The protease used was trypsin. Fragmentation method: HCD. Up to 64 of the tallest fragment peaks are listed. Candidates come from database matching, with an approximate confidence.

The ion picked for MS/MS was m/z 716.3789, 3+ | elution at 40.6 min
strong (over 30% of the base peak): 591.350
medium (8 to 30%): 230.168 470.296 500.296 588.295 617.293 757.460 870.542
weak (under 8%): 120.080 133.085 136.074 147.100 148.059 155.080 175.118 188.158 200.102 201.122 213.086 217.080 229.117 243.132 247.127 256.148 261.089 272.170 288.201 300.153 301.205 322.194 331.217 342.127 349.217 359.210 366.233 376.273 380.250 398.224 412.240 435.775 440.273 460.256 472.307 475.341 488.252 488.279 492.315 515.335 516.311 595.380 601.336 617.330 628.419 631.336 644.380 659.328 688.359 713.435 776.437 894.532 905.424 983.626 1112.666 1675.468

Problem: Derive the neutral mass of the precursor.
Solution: 2146.115 Da, calculated as (m/z − 1.00728) × 3.

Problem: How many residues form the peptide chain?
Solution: The peptide is 17 residues long.

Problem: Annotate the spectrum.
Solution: 148.059 [y(1) +E], 247.127 [y(2) +V], 301.205 [b(1) +[TMT6plex]-A], 515.335 [b(3) +LT], 628.419 [b(4) +L], 757.460 [b(5) +E], 870.542 [b(6) +L], 983.626 [b(7) +L], 1112.666 [b(8) +E], 229.117 [y(2)-H2O], 230.168 [cleaved tag]

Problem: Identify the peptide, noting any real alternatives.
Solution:
- [TMT6plex]-ALTLELLEETVQAMEVE (near certain, 99%)

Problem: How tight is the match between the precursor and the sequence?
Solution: The mass error is -6.2 ppm, as the calculated m/z is 716.3833.

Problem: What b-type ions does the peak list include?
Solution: b1, b3, b4, b5, b6, b7 and b8.

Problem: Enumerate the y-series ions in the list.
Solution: y1 and y2.